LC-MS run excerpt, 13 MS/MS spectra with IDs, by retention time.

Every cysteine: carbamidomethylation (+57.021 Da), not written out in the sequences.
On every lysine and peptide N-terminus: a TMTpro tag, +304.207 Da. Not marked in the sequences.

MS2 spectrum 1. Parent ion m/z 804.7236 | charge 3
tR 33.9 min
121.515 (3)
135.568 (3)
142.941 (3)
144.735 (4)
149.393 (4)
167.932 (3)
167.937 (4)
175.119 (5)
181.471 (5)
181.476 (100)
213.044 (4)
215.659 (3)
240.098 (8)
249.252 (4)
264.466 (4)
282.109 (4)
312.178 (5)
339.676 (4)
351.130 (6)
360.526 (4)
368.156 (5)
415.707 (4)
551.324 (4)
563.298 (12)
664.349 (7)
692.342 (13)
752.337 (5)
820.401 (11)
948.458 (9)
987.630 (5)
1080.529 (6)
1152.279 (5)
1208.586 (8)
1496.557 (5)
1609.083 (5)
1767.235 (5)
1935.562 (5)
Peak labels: y1 at 175.119 | y2 at 312.178 | y8 at 1080.529 | y9 at 1208.586 | b2 at 563.298 | b3 at 692.342 | b4 at 820.401 | b5 at 948.458 | a3 at 664.349
Putative peptide: EEEQQQQQQQQQQQHR
Est. probability: 98%
Chemical formula: C90[13C]7H155N33[15N]2O37
Precursor neutral mass: 2411.149 Da

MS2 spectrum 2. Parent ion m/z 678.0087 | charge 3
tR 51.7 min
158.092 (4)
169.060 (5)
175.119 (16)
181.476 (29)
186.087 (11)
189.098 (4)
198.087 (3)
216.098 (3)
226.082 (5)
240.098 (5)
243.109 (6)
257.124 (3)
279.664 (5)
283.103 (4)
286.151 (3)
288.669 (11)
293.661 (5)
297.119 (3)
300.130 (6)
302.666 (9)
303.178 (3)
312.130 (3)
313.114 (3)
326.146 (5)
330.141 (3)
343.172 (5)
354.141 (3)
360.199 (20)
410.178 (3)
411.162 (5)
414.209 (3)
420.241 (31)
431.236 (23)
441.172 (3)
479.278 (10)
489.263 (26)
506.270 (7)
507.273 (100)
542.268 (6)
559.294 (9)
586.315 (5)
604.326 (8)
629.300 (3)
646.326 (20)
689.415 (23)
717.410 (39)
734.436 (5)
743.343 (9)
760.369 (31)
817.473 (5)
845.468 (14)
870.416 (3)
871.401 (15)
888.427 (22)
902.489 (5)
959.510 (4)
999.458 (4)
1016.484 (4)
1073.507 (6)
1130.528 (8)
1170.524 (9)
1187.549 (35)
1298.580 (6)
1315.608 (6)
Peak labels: y1 at 175.119 | y2 at 303.178 | y3 at 360.199 | y4 at 431.236 | y5 at 559.294 | y6 at 646.326 | y7 at 760.369 | y8 at 888.427 | y9 at 1016.484 | y10 at 1073.507 | y11 at 1130.528 | y12 at 1187.549 | y13 at 1315.608 | b1 at 420.241 | b2 at 507.273 | b3 at 604.326 | b4 at 717.410 | b5 at 845.468 | b6 at 902.489 | b7 at 959.510 | y1-NH3 at 158.092 | y2-NH3 at 286.151 | y3-NH3 at 343.172 | y4-NH3 at 414.209 | y5-NH3 at 542.268 | y6-NH3 at 629.300 | y7-NH3 at 743.343 | y8-H2O at 870.416 | y8-NH3 at 871.401 | y9-NH3 at 999.458 | y12-NH3 at 1170.524 | y13-NH3 at 1298.580 | b2-H2O at 489.263 | b3-H2O at 586.315 | a2 at 479.278 | a4 at 689.415 | a5 at 817.473 | QG internal at 186.087 | SQ-H2O internal at 198.087 | SQ internal at 216.098 | QN internal at 243.109 | QQ internal at 257.124 | QGGG internal at 300.130 | QNS-H2O internal at 312.130 | QNS internal at 330.141
Putative peptide: DSPLQGGGQQNSQAGQR
Est. probability: 99%
Chemical formula: C75[13C]7H135N27[15N]2O31
Precursor neutral mass: 2031.004 Da

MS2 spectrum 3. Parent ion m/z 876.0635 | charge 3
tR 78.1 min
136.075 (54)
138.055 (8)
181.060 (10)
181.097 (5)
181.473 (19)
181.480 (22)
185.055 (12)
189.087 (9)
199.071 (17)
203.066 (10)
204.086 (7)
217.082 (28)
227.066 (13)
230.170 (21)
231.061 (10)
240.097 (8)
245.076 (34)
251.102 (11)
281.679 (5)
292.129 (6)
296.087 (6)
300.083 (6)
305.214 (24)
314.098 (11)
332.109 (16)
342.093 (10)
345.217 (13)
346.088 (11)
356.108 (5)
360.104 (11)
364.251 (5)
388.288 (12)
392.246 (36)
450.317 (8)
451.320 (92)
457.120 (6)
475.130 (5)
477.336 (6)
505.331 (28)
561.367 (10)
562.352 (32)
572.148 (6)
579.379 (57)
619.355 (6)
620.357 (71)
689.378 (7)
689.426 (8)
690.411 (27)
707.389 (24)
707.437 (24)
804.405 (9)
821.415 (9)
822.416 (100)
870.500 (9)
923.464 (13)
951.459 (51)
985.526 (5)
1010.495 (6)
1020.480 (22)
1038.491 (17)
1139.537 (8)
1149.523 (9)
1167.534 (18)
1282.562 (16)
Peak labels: y1 at 451.320 | y2 at 579.379 | y3 at 707.437 | y4 at 870.500 | y5 at 985.526 | b1 at 392.246 | b2 at 505.331 | b3 at 620.357 | b4 at 707.389 | b5 at 822.416 | b6 at 951.459 | b7 at 1038.491 | b8 at 1167.534 | b9 at 1282.562 | y2-H2O at 561.367 | y2-NH3 at 562.352 | y2-NH3^2 at 281.679 | y3-H2O at 689.426 | y3-NH3 at 690.411 | b4-H2O at 689.378 | b5-H2O at 804.405 | b7-H2O at 1020.480 | b8-H2O at 1149.523 | a1 at 364.251 | a2 at 477.336 | a6 at 923.464 | a7 at 1010.495 | a8 at 1139.537 | DS-H2O internal at 185.055 | ES-CO internal at 189.087 | ES-H2O internal at 199.071 | DS internal at 203.066 | ES internal at 217.082 | DE-H2O internal at 227.066 | DD internal at 231.061 | DE internal at 245.076 | YQ internal at 292.129 | SDE-H2O internal at 314.098 | SDE internal at 332.109 | DED-H2O internal at 342.093 | DDD internal at 346.088 | DED internal at 360.104 | DEDD internal at 475.130 | Imm-Y at 136.075 | cleaved tag at 305.214
Putative peptide: SLDSDESEDEDDDYQQK
Est. probability: 99%
Chemical formula: C95[13C]14H166N22[15N]4O48
Precursor neutral mass: 2625.169 Da

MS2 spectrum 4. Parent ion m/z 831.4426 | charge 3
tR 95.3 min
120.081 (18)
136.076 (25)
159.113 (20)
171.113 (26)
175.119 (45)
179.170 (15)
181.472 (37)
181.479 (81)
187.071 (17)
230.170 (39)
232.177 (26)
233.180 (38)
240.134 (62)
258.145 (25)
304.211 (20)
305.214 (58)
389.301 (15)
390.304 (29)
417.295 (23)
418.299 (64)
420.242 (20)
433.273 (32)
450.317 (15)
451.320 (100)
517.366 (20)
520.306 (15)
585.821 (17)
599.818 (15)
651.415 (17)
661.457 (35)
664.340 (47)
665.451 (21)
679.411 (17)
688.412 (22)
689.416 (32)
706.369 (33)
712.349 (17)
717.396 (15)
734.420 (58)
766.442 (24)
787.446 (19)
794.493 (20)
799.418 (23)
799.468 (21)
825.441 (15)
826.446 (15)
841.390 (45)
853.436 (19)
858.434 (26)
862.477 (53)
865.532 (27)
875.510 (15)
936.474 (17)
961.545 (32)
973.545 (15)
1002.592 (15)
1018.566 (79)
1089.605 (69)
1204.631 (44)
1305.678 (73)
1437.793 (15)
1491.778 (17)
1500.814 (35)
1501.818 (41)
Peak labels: y1 at 451.320 | y3 at 665.451 | y4 at 794.493 | y5 at 865.532 | y5^2 at 433.273 | y6 at 1002.592 | b1 at 418.299 | b3 at 679.411 | b4 at 766.442 | b8^2 at 599.818 | b9^2 at 664.340 | a1 at 390.304 | a3 at 651.415 | precursor-H2O^3 at 825.441 | Imm-F at 120.081 | Imm-Y at 136.076 | cleaved tag at 305.214
Putative peptide: LNFSHGTHEYHAETIK
Est. probability: 99%
Chemical formula: C100[13C]14H172N26[15N]4O32
Precursor neutral mass: 2491.306 Da

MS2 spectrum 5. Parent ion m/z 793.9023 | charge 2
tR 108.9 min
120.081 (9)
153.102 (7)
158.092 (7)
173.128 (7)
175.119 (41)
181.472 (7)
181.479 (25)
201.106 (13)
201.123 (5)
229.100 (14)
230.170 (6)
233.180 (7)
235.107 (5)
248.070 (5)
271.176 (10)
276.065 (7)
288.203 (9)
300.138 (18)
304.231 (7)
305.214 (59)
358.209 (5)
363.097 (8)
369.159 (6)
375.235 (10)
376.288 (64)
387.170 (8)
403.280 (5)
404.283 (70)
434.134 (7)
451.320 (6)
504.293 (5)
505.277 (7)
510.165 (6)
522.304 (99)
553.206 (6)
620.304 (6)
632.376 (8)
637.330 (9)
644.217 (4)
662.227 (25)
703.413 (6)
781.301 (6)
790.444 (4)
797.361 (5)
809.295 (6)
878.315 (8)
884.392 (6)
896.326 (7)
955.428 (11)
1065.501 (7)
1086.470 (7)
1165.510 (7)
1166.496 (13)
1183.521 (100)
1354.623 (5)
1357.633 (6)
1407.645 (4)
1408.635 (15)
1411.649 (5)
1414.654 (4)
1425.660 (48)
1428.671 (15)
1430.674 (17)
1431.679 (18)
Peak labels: y1 at 175.119 | y2 at 288.203 | y3 at 375.235 | y4 at 522.304 | y5 at 637.330 | y6 at 797.361 | y7 at 884.392 | y8 at 955.428 | y9 at 1086.470 | y10 at 1183.521 | b1 at 404.283 | b3 at 632.376 | b4 at 703.413 | b5 at 790.444 | b7 at 1065.501 | y1-NH3 at 158.092 | y2-NH3 at 271.176 | y3-NH3 at 358.209 | y4-H2O at 504.293 | y4-NH3 at 505.277 | y5-NH3 at 620.304 | y10-H2O at 1165.510 | y10-NH3 at 1166.496 | a1 at 376.288 | SI-CO internal at 173.128 | PM-CO internal at 201.106 | SI internal at 201.123 | PM internal at 229.100 | FS internal at 235.107 | SC internal at 248.070 | CD internal at 276.065 | PMA internal at 300.138 | SCD internal at 363.097 | PMAS internal at 387.170 | ASCD internal at 434.134 | SCDF internal at 510.165 | PMASCD internal at 662.227 | Imm-F at 120.081 | cleaved tag at 305.214
Putative peptide: VPMASCDFSIR
Est. probability: 99%
Chemical formula: C62[13C]7H112N16[15N]2O20S2
Precursor neutral mass: 1585.790 Da

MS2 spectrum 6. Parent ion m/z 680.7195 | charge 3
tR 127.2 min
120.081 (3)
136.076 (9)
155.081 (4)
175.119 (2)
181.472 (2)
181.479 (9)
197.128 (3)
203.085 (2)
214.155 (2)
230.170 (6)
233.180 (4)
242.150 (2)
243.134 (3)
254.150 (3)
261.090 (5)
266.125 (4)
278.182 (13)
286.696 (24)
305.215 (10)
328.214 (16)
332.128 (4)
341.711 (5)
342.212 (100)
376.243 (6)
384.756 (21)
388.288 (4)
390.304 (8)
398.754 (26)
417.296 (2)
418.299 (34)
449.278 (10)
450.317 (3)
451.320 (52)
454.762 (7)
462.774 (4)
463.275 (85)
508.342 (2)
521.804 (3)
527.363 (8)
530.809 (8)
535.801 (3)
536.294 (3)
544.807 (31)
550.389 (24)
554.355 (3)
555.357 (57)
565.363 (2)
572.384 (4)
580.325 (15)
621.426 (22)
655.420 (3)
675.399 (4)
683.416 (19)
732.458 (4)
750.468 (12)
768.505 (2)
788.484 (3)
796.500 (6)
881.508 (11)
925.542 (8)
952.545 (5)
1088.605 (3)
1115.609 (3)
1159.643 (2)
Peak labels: y1 at 451.320 | y2 at 550.389 | y3 at 621.426 | y4 at 750.468 | y5 at 881.508 | y6 at 952.545 | y7 at 1115.609 | b1 at 418.299 | b2 at 555.357 | b2^2 at 278.182 | b3 at 683.416 | b3^2 at 342.212 | b4 at 796.500 | b4^2 at 398.754 | b5 at 925.542 | b5^2 at 463.275 | b6 at 1088.605 | b6^2 at 544.807 | b7 at 1159.643 | b7^2 at 580.325 | y4-H2O at 732.458 | b5-NH3^2 at 454.762 | b6-H2O^2 at 535.801 | b6-NH3^2 at 536.294 | a1 at 390.304 | a2 at 527.363 | a3 at 655.420 | a4 at 768.505 | AM internal at 203.085 | QI-CO internal at 214.155 | QI internal at 242.150 | IE internal at 243.134 | ME internal at 261.090 | HQ internal at 266.125 | AME internal at 332.128 | Imm-Y at 136.076 | cleaved tag at 305.215
Putative peptide: IHQIEYAMEAVK
Est. probability: 99%
Chemical formula: C80[13C]14H152N18[15N]4O25S
Precursor neutral mass: 2039.137 Da

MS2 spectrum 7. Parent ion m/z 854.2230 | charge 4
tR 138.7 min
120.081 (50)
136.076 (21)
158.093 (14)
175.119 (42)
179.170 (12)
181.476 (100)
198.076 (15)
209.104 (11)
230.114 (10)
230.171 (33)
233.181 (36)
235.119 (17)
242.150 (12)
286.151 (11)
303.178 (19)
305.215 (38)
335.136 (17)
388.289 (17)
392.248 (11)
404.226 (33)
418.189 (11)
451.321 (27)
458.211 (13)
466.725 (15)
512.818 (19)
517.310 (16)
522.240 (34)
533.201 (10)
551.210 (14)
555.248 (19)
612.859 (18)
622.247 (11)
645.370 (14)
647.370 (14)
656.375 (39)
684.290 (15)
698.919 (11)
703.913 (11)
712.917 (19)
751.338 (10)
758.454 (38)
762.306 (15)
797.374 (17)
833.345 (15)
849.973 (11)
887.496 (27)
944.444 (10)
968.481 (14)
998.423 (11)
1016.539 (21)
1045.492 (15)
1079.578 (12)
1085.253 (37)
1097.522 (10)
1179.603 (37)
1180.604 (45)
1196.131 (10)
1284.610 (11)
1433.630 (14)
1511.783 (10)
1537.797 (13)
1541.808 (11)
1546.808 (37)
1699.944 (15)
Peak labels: y1 at 175.119 | y3 at 303.178 | y4 at 404.226 | y5 at 517.310 | y6 at 645.370 | y7 at 758.454 | y8 at 887.496 | y9 at 1016.539 | y10 at 1179.603 | y12^2 at 849.973 | b1 at 392.248 | b4^2 at 512.818 | b6^2 at 612.859 | b7^2 at 656.375 | b8^2 at 712.917 | y1-NH3 at 158.093 | y3-NH3 at 286.151 | b7-H2O^2 at 647.370 | b8-H2O^2 at 703.913 | TAG internal at 230.114 | Imm-Y at 136.076 | cleaved tag at 305.215 | y10+i at 1180.604
Putative peptide: SKAEAESLYQSKYEELQITAGR
Est. probability: 99%
Chemical formula: C132[13C]21H248N32[15N]6O48
Precursor neutral mass: 3412.863 Da

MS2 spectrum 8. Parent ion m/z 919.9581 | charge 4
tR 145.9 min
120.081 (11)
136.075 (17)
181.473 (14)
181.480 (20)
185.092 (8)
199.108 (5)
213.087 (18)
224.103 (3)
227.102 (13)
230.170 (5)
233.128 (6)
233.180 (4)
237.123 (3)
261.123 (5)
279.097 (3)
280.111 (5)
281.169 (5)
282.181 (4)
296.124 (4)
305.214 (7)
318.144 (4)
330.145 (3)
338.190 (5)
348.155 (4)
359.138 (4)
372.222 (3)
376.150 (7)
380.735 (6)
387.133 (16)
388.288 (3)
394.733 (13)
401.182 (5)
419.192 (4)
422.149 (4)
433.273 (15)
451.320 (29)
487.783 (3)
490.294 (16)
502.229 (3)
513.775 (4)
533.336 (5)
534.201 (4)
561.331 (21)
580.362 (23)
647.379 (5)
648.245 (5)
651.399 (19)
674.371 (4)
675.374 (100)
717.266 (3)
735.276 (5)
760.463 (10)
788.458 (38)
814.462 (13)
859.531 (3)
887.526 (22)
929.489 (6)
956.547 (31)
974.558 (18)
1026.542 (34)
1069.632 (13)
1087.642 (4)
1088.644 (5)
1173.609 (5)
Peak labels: y1 at 451.320 | y2 at 580.362 | y3 at 651.399 | y4 at 814.462 | y5 at 929.489 | y6 at 1026.542 | y6^2 at 513.775 | y7 at 1173.609 | b1 at 433.273 | b2 at 490.294 | b3 at 561.331 | b4 at 675.374 | b5 at 788.458 | b6 at 887.526 | b7 at 974.558 | b8 at 1087.642 | b7-H2O at 956.547 | b8-H2O at 1069.632 | a3 at 533.336 | a4 at 647.379 | a5 at 760.463 | a6 at 859.531 | SP internal at 185.092 | PE-CO internal at 199.108 | PD internal at 213.087 | PE internal at 227.102 | PY-CO internal at 233.128 | PY internal at 261.123 | DY internal at 279.097 | PYG internal at 318.144 | SPY-H2O internal at 330.145 | SPY internal at 348.155 | PDY internal at 376.150 | PEC internal at 387.133 | PYGT internal at 419.192 | CFN internal at 422.149 | PECF internal at 534.201 | PECFN internal at 648.245 | PECFNS internal at 735.276 | Imm-F at 120.081 | Imm-Y at 136.075 | cleaved tag at 305.214 | b8+i at 1088.644
Putative peptide: QGANIVSLPECFNSPYGTTYFPDYAEK
Est. probability: 99%
Chemical formula: C155[13C]14H248N34[15N]4O51S
Precursor neutral mass: 3675.803 Da

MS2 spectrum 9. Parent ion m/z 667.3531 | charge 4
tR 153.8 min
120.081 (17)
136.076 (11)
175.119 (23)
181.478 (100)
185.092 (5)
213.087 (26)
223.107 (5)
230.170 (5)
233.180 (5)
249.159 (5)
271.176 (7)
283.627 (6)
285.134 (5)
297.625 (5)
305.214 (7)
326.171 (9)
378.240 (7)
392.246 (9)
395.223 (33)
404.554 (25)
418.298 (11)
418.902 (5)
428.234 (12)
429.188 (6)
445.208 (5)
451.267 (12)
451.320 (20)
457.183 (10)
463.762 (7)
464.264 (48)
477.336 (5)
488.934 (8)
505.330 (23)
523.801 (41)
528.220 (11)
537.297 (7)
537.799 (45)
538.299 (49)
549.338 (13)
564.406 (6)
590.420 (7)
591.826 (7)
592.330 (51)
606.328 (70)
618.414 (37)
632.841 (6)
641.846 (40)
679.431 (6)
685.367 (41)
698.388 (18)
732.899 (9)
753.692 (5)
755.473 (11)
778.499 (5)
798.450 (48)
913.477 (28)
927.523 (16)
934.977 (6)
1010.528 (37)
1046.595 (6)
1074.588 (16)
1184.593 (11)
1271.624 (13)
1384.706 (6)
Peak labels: y1 at 175.119 | y3 at 451.267 | y4 at 538.299 | y5 at 685.367 | y6 at 798.450 | y7 at 913.477 | y8 at 1010.528 | y10 at 1184.593 | y11 at 1271.624 | y12 at 1384.706 | b1 at 392.246 | b2 at 505.330 | b3 at 618.414 | b4 at 755.473 | b4^2 at 378.240 | b6 at 927.523 | b6^2 at 464.264 | b7 at 1074.588 | b7^2 at 537.799 | b8^2 at 606.328 | b8^3 at 404.554 | b9^2 at 641.846 | b9^3 at 428.234 | b10^2 at 698.388 | b15^2 at 934.977 | y2-NH3 at 271.176 | b9-H2O^2 at 632.841 | b11-H2O^2 at 732.899 | a2 at 477.336 | a3 at 590.420 | a7 at 1046.595 | SP internal at 185.092 | PD internal at 213.087 | FH internal at 285.134 | PDL internal at 326.171 | HGDF internal at 457.183 | Imm-F at 120.081 | Imm-Y at 136.076 | cleaved tag at 305.214
Putative peptide: SLLHGDFHALSSSPDLFSYIR
Est. probability: 99%
Chemical formula: C116[13C]7H185N29[15N]2O35
Precursor neutral mass: 2665.383 Da

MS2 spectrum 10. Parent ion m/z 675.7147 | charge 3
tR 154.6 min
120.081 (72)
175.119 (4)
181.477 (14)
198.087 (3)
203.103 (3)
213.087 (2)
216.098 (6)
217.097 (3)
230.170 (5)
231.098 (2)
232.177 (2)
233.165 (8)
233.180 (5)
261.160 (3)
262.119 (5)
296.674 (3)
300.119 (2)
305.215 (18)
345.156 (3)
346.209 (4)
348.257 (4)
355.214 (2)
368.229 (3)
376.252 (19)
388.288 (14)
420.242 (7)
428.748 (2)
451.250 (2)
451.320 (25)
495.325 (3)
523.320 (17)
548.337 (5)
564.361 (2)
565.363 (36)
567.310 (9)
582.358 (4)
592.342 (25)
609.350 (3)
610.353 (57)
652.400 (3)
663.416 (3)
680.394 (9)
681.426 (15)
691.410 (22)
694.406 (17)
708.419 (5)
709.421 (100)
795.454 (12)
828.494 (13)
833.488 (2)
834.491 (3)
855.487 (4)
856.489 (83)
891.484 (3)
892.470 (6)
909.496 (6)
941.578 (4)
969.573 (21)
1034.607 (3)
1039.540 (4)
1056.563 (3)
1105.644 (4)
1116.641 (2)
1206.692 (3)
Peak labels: y1 at 451.320 | y2 at 565.363 | y3 at 694.406 | y4 at 795.454 | y5 at 909.496 | y6 at 1056.563 | b1 at 376.252 | b2 at 523.320 | b3 at 610.353 | b4 at 709.421 | b5 at 856.489 | b6 at 969.573 | b7 at 1116.641 | y2-NH3 at 548.337 | y5-H2O at 891.484 | y5-NH3 at 892.470 | y6-NH3 at 1039.540 | b3-H2O at 592.342 | b4-H2O at 691.410 | a1 at 348.257 | a2 at 495.325 | a3 at 582.358 | a4 at 681.426 | a5 at 828.494 | a6 at 941.578 | NT-H2O internal at 198.087 | TE-CO internal at 203.103 | TE-H2O internal at 213.087 | NT internal at 216.098 | TE internal at 231.098 | FL-CO internal at 233.165 | FL internal at 261.160 | FN internal at 262.119 | Imm-F at 120.081 | cleaved tag at 305.215
Putative peptide: AFSVFLFNTENK
Est. probability: 99%
Chemical formula: C83[13C]14H147N17[15N]4O25
Precursor neutral mass: 2024.122 Da

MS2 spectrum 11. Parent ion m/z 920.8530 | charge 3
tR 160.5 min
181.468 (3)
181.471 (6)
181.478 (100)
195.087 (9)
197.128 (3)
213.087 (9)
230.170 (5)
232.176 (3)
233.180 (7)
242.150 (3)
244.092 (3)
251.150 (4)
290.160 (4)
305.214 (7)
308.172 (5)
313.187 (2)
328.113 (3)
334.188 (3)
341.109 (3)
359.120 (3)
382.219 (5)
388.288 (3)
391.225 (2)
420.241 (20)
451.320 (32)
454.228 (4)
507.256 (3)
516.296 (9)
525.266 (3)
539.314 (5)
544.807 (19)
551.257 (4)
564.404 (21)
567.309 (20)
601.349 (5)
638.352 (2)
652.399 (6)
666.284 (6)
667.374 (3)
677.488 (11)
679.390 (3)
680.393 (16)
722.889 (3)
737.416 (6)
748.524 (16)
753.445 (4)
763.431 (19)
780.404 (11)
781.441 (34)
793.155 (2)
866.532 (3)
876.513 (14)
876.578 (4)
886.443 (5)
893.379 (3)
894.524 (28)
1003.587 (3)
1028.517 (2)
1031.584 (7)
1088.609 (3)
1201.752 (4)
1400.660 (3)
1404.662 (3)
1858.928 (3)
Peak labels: y1 at 451.320 | y2 at 564.404 | y3 at 677.488 | y4 at 748.524 | y5 at 876.578 | y8 at 1201.752 | b1 at 420.241 | b2 at 567.309 | b3 at 680.393 | b4 at 781.441 | b5 at 894.524 | b6 at 1031.584 | b6^2 at 516.296 | b7 at 1088.609 | b7^2 at 544.807 | b8^2 at 601.349 | b10^2 at 722.889 | b11^2 at 780.404 | b13^2 at 886.443 | b4-H2O at 763.431 | b5-H2O at 876.513 | a2 at 539.314 | a3 at 652.399 | a4 at 753.445 | a5 at 866.532 | a6 at 1003.587 | HG internal at 195.087 | DP internal at 213.087 | LQ internal at 242.150 | QD internal at 244.092 | LH internal at 251.150 | LHG internal at 308.172 | LQA internal at 313.187 | DDP internal at 328.113 | QDD internal at 359.120 | PDLQ internal at 454.228 | PDLQA internal at 525.266 | PDLQAL internal at 638.352 | cleaved tag at 305.214
Putative peptide: DFLTLHGLQDDPDLQALLK
Est. probability: 99%
Chemical formula: C113[13C]14H204N26[15N]4O37
Precursor neutral mass: 2759.537 Da

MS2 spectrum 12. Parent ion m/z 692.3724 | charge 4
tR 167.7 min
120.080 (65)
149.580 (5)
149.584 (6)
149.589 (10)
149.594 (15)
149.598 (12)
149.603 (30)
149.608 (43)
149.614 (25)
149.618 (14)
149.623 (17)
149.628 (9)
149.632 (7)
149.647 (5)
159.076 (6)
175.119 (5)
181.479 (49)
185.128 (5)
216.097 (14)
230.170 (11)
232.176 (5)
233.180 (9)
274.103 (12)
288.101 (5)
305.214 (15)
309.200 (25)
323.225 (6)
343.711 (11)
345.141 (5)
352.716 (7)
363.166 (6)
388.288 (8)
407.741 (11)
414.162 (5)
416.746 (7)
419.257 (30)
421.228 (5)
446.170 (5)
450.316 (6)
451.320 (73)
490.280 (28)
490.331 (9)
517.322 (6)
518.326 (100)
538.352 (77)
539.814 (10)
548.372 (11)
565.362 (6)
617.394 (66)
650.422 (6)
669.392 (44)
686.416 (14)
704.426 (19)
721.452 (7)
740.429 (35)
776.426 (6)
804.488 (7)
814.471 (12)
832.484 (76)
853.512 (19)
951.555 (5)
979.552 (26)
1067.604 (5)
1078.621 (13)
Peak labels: y1 at 451.320 | y2 at 538.352 | y3 at 669.392 | y4 at 740.429 | y5 at 853.512 | y7 at 1067.604 | b1 at 419.257 | b2 at 518.326 | b3 at 617.394 | b4 at 704.426 | b5 at 832.484 | b6 at 979.552 | b7 at 1078.621 | b4-H2O at 686.416 | b5-H2O at 814.471 | a2 at 490.331 | a5 at 804.488 | a6 at 951.555 | SA internal at 159.076 | LA internal at 185.128 | SQ internal at 216.097 | SAD internal at 274.103 | ASAD internal at 345.141 | SQF internal at 363.166 | Imm-F at 120.080 | cleaved tag at 305.214
Putative peptide: NVVSQFVSSMSASADVLAMSK
Est. probability: 99%
Chemical formula: C107[13C]14H202N26[15N]4O38S2
Precursor neutral mass: 2765.460 Da

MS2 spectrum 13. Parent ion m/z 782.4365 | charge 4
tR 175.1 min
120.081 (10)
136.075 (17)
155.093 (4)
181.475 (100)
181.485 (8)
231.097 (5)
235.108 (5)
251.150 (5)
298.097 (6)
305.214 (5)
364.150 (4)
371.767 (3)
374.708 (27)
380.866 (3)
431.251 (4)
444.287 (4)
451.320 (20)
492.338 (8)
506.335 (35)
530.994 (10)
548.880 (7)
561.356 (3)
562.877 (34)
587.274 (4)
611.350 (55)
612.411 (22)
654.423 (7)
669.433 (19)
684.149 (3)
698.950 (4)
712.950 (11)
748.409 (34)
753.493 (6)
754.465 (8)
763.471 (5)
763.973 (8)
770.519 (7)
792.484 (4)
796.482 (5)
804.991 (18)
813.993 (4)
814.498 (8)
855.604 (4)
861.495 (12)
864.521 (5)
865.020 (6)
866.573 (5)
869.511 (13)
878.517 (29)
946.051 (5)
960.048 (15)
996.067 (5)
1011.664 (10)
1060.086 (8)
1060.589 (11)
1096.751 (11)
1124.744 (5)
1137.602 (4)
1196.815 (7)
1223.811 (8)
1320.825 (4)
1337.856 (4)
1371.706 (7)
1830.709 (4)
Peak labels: y1 at 451.320 | y2 at 611.350 | y3 at 748.409 | y3^2 at 374.708 | y4 at 861.495 | y4^2 at 431.251 | y6 at 1137.602 | y8 at 1371.706 | b4 at 770.519 | b6 at 1011.664 | b6^2 at 506.335 | b7 at 1124.744 | b7^2 at 562.877 | b8 at 1223.811 | b8^2 at 612.411 | b9 at 1337.856 | b9^2 at 669.433 | b10^2 at 712.950 | b11^2 at 763.471 | b12^2 at 813.993 | b13^2 at 878.517 | b14^2 at 960.048 | b16^2 at 1060.086 | b3-NH3 at 654.423 | b4-NH3 at 753.493 | b5-NH3 at 866.573 | b9-NH3 at 1320.825 | b11-H2O^2 at 754.465 | b12-H2O^2 at 804.991 | b13-H2O^2 at 869.511 | a7 at 1096.751 | TE internal at 231.097 | YA internal at 235.108 | LH internal at 251.150 | HC internal at 298.097 | EYA internal at 364.150 | Imm-F at 120.081 | Imm-Y at 136.075 | cleaved tag at 305.214 | b11^2+i at 763.973 | b12^2+i at 814.498 | b16^2+i at 1060.589
Putative peptide: RPLVLQLVNSTTEYAEFLHCK
Est. probability: 99%
Chemical formula: C129[13C]14H230N32[15N]4O39S
Precursor neutral mass: 3125.717 Da

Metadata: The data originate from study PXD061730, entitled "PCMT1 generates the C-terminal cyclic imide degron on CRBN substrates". Organisms in this study: Homo sapiens and Mus musculus. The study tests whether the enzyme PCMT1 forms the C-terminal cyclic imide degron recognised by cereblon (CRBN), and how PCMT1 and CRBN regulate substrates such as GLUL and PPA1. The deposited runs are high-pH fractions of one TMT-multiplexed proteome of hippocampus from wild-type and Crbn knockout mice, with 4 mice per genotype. Urea lysis, reduction and alkylation, methanol-chloroform precipitation, Lys-C/trypsin digestion, TMTpro 16-plex labelling, high-pH reverse-phase fractionation into 20 pooled fractions, LC-MS/MS on an Orbitrap Eclipse. Experimental condition: run type: fraction series; material: hippocampus; tmt channels: wild type and Crbn knockout mice (4 each); fraction: 14. enzyme=trypsin. Instrument: Orbitrap Eclipse; fragmentation: HCD.